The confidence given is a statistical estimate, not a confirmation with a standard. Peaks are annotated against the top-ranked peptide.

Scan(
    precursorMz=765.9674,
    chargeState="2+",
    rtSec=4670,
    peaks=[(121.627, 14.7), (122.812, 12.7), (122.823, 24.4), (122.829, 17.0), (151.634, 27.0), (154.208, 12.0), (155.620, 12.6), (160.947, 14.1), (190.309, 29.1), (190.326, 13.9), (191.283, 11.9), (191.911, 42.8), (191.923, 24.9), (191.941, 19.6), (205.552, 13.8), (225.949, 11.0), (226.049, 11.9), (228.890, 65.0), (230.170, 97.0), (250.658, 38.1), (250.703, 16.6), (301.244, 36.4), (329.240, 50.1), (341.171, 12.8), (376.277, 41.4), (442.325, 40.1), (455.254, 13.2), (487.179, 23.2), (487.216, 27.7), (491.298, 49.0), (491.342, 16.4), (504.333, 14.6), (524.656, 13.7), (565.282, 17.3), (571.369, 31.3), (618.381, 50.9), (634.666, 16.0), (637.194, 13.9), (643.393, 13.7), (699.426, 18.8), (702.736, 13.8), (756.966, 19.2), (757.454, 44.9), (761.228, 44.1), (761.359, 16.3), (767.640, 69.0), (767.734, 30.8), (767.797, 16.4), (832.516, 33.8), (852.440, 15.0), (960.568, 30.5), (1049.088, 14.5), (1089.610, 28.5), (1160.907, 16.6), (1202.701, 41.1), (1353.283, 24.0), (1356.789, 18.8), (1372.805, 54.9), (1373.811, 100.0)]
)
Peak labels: 376.28 [y1], 504.33 [y2], 618.38 [y3], 832.52 [y5], 960.57 [y6], 1089.61 [y7], 1202.70 [y8], 329.24 [b1], 442.33 [b2], 571.37 [b3], 699.43 [b4], 301.24 [a1], 756.97 [p-H2O(2+)], 757.45 [p-NH3(2+)], 230.17 [tag ion]
Leading candidate: [TMT6plex]-VIEQTINQK[TMT6plex]
Confidence: 0.99
Alternative assignments: none close
Modifications: a TMT 6/10/11-plex tag on the N-terminus and a TMT 6/10/11-plex tag on K9
Monoisotopic mass: 1529.9183 Da
Mass error: +1.3 ppm
Explained intensity: 35%
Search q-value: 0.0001
Neutral mass: 1529.920 Da
Order not shown by the fragments: T5-I6

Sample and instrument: The sample was sourced from Lacticaseibacillus rhamnosus. Sample details: strain: BS-Pro-8 (KCTC 15876BP); material: bacterial vesicles (extracellular vesicles and cell-derived vesicles, pooled); method: TMT 6-plex, nano-LC C18, Orbitrap Exploris 480; tmt channels: extracellular vesicles and cell-derived vesicles. Digest: trypsin. Fragment ions were generated by HCD.